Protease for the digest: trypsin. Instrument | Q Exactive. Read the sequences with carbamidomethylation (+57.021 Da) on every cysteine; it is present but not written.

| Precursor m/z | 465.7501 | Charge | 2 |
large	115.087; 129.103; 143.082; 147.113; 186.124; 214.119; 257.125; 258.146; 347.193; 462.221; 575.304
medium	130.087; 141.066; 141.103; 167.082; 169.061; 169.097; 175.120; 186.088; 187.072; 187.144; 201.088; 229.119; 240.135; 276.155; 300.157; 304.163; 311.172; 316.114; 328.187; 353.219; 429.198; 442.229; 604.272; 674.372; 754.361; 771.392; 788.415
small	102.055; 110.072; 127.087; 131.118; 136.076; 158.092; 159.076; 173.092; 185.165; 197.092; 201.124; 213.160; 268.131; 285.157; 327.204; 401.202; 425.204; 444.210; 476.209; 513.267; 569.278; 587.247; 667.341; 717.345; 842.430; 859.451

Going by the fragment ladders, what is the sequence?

Precursor m/z 465.7501 at 2+ works out to 929.486 Da neutral mass.

y ions: C-terminus first, starting mass water plus a proton (19.018):
y1 147.113: +128.095 = K
y2 276.155: +129.042 = E
y3 347.193: +71.038 = A
y4 462.221: +115.028 = D
y5 575.304: +113.083 = L/I
y6 674.372: +99.068 = V
y7 788.415: +114.043 = N
y8 859.451: +71.036 = A
Whole peptide (MH+) minus the last y ion: 71.04 = A

Series: b; read from: N-terminus; start: a proton (1.007):
b2 143.082: +142.075 = maybe A + A
b3 257.125: +114.043 = N

Matched peptide: AANVLDAEK. Calculated mass: 929.482 Da. The masses do not tell L from I, so that choice is not read from the ladders.

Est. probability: 0.99
Peak labels:
m/z 147.11: y(1)+
m/z 276.16: y(2)+
m/z 347.19: y(3)+
m/z 462.22: y(4)+
m/z 575.30: y(5)+
m/z 674.37: y(6)+
m/z 788.42: y(7)+
m/z 859.45: y(8)+
m/z 143.08: b(2)+
m/z 257.13: b(3)+
m/z 129.10: y(1)-H2O+
m/z 130.09: y(1)-NH3+
m/z 258.15: y(2)-H2O+
m/z 444.21: y(4)-H2O+
m/z 771.39: y(7)-NH3+
m/z 842.43: y(8)-NH3+
m/z 115.09: a(2)+
m/z 158.09: int AN-CO
m/z 159.08: int DA-CO
m/z 173.09: int AE-CO
m/z 185.17: int VL-CO
m/z 186.09: int AN
m/z 186.12: int NV-CO
m/z 187.07: int DA
m/z 201.09: int AE
m/z 201.12: int LD-CO
m/z 213.16: int VL
m/z 214.12: int NV
m/z 229.12: int LD
m/z 285.16: int ANV
m/z 300.16: int LDA
m/z 316.11: int DAE
m/z 327.20: int NVL
m/z 328.19: int VLD
m/z 429.20: int LDAE
m/z 442.23: int NVLD
m/z 102.06: Imm-E